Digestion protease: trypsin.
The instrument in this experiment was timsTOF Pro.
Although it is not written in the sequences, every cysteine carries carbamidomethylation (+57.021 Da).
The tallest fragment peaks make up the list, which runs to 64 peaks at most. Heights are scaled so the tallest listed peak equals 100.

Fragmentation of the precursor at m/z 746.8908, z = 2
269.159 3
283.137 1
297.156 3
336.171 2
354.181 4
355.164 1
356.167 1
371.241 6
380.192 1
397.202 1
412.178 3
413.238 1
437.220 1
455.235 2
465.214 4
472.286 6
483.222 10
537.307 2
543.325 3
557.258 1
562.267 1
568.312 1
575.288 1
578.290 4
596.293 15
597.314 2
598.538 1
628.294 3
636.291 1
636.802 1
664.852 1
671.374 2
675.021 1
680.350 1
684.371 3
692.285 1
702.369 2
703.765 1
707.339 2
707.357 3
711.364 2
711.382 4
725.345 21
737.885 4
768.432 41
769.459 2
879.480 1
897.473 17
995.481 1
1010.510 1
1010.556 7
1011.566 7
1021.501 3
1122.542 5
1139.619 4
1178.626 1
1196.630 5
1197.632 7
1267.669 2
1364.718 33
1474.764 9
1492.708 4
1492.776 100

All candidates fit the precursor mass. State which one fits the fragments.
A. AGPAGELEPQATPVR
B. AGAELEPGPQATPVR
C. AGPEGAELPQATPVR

Option A, AGPAGELEPQATPVR. Count of matched b and y ions: 19 for A, 11 for B and 15 for C.

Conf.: probable, 95%
Peaks accounted for: 269.159 -> a(4), 297.156 -> b(4), 336.171 -> b(5)-H2O, 354.181 -> b(5), 355.164 -> internal-EPQ, 371.241 -> y(3), 465.214 -> b(6)-H2O, 472.286 -> y(4), 483.222 -> b(6), 543.325 -> y(5), 568.312 -> a(7), 578.290 -> b(7)-H2O, 596.293 -> b(7), 671.374 -> y(6), 702.369 -> y(14)-H2O 2+, 707.339 -> b(8)-H2O, 711.364 -> y(14) 2+, 725.345 -> b(8), 737.885 -> precursor-H2O 2+, 768.432 -> y(7), 879.480 -> y(8)-H2O, 897.473 -> y(8), 1010.556 -> y(9), 1011.566 -> y(9) isotope, 1021.501 -> b(11), 1122.542 -> b(12), 1139.619 -> y(10), 1178.626 -> y(11)-H2O, 1196.630 -> y(11), 1197.632 -> y(11) isotope, 1267.669 -> y(12), 1364.718 -> y(13), 1492.776 -> precursor